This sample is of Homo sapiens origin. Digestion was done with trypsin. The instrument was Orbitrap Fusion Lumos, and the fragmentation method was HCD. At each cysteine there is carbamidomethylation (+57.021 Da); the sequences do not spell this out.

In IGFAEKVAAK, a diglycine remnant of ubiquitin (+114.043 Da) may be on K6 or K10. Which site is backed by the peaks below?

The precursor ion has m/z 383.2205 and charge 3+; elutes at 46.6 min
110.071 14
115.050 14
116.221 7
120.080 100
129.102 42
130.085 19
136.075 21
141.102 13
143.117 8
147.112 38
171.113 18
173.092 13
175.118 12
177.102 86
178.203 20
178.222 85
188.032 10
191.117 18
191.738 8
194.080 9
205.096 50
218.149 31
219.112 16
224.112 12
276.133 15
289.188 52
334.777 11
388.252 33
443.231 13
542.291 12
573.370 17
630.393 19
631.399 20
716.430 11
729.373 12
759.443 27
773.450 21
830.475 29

The assignment to K6 agrees with y1 at 147.112, y3 at 289.188 and y4 at 388.252, while the assignment to K10 does not. The modification is located at K6, i.e. IGFAEK[GG]VAAK.

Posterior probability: 99%
Identified fragments:
* 120.08 = Imm-F
* 289.19 = y3
* 129.10 = y1-18
* 147.11 = y1
* 388.25 = y4
* 218.15 = y2
* 830.48 = y7
* 759.44 = y6
* 630.39 = y5
* 130.09 = y1-17
* 171.11 = b2
* 276.13 = internal GFA
* 542.29 = internal AEK[GG]V
* 143.12 = a2